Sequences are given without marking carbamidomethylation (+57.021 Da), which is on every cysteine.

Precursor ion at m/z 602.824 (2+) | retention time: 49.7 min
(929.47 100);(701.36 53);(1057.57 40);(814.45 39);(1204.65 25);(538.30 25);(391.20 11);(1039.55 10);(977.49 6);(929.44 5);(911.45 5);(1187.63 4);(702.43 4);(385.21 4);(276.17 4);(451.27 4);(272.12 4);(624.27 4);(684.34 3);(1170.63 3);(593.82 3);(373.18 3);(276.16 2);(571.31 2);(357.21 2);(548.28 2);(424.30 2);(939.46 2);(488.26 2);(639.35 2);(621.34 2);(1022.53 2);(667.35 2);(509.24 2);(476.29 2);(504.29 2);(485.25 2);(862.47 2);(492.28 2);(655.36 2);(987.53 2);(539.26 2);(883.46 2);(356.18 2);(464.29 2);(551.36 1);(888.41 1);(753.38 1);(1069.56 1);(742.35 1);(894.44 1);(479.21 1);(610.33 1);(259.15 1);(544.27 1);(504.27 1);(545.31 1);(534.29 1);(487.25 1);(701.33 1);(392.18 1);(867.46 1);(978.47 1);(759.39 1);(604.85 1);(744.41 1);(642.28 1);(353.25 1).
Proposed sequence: FKDLYSYLR, probability 99%
Modifications: none; Formula: C58H85N13O15; Intensity explained: 78%; Bond coverage: 6 of 8; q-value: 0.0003; Residues the ladder does not order: Y7-R9
Ion assignments: 929.47 (y7); 701.36 (y5); 1057.57 (y8); 814.45 (y6); 1204.65 (parent); 538.30 (y4); 391.20 (b3); 1039.55 (y8-H2O); 276.17 (b2); 451.27 (y3); 684.34 (y5-NH3); 593.82 (parent-H2O 2+); 373.18 (b3-H2O); 357.21 (int. KDL); 639.35 (a5); 667.35 (b5); 476.29 (a4); 504.29 (b4); 259.15 (b2-NH3); 487.25 (b4-NH3); 392.18 (int. DLY)

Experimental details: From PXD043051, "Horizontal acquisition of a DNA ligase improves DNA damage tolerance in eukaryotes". Sampled organism(s): Adineta vaga. Sample details: material: whole animal soluble protein extract. The protease used was trypsin. The spectra were recorded on timsTOF Pro.